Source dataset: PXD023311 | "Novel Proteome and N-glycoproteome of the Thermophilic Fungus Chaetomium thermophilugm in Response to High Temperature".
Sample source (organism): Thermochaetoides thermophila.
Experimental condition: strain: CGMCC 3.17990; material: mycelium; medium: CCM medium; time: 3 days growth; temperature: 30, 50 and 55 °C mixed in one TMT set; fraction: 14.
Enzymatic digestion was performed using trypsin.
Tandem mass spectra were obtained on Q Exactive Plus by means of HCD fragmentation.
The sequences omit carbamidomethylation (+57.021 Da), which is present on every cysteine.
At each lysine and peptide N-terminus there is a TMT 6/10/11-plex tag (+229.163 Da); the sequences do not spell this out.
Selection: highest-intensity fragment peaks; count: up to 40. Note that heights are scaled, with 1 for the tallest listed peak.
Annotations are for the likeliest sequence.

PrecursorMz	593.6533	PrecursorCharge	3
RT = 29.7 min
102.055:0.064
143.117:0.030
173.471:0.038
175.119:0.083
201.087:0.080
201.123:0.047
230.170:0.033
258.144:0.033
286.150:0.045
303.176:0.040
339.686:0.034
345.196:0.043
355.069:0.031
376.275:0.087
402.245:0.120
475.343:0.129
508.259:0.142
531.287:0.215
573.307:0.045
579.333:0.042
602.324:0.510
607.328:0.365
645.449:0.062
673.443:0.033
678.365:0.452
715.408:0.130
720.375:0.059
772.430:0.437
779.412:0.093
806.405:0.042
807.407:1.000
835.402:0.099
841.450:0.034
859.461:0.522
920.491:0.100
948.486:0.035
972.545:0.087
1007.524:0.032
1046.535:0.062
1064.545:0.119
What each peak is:
175.119 y1 +R
303.176 y2 +Q
402.245 y3 +V
531.287 y4 +E
602.324 y5 +A
715.408 y6 +L
772.430 y7 +G
859.461 y8 +S
972.545 y9 +L
345.196 b1 +D
508.259 b2 +Y
607.328 b3 +V
678.365 b4 +A
807.407 b5 +E
920.491 b6 +L
1007.524 b7 +S
1064.545 b8 +G
286.150 y2-17
841.450 y8-18
1046.535 b8-18
579.333 a3
779.412 a5
201.087 int AE
201.123 int LS
258.144 int LSG
102.055 imm E
230.170 cleaved tag
Putative peptide: DYVAELSGLAEVQR
Est. probability: 99%
Modified residues: only the fixed ones | Elemental formula: C75[13C]4H128N19[15N]O26 | Calculated mass: 1777.9413 Da | Error: -1.8 ppm | Backbone bonds with an ion: 13 of 13 | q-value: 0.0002 | Protein's organism: Chaetomium thermophilum | Precursor neutral mass: 1777.938 Da